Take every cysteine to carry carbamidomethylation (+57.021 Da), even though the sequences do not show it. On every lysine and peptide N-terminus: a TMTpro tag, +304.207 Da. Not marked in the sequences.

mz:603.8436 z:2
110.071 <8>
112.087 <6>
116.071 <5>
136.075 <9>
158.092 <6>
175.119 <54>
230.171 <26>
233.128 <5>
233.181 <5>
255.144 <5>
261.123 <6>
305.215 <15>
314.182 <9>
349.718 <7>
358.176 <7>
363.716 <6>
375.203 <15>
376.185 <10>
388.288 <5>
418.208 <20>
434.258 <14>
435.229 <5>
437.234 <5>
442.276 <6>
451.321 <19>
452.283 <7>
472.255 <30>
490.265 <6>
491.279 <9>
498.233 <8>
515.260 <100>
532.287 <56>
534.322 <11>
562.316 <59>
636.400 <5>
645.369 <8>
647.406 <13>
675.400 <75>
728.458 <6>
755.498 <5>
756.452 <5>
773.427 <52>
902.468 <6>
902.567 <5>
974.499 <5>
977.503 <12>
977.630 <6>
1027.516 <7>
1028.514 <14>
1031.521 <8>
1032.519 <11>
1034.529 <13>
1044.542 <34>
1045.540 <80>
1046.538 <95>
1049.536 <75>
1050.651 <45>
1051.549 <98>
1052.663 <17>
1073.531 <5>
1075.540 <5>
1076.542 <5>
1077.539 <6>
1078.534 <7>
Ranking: {"EGALPPYR": "99%"}
Precursor mass error: -0.2 ppm; Share of listed intensity explained: 40%; Backbone bonds with an ion: 6 of 7; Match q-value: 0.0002; Protein match: General transcription factor 3C polypeptide 5 (GTF3C5, Q9Y5Q8); Position in protein: 397-404; Taxon: Homo sapiens; Residues whose order the peaks leave open: P6-Y7
Fragment ions: y1 175.119 | y3 435.229 | y4 532.287 | y5 645.369 | y7 773.427 | b1 434.258 | b2 491.279 | b3 562.316 | b4 675.400 | y1-NH3 158.092 | y3-NH3 418.208 | y4-NH3 515.260 | a3 534.322 | a4 647.406 | int PPY 358.176 | immonium R-NH3 112.087 | immonium Y 136.075 | cleaved tag 305.215

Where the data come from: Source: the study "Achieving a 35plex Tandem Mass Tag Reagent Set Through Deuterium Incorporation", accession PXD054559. The origin of the sample is Homo sapiens. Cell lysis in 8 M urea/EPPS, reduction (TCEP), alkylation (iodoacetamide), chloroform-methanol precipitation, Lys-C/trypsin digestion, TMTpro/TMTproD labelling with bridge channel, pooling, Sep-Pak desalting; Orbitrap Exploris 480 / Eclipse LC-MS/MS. The sample: material: cells. Proteins were subjected to digestion with trypsin. Fragmentation by HCD.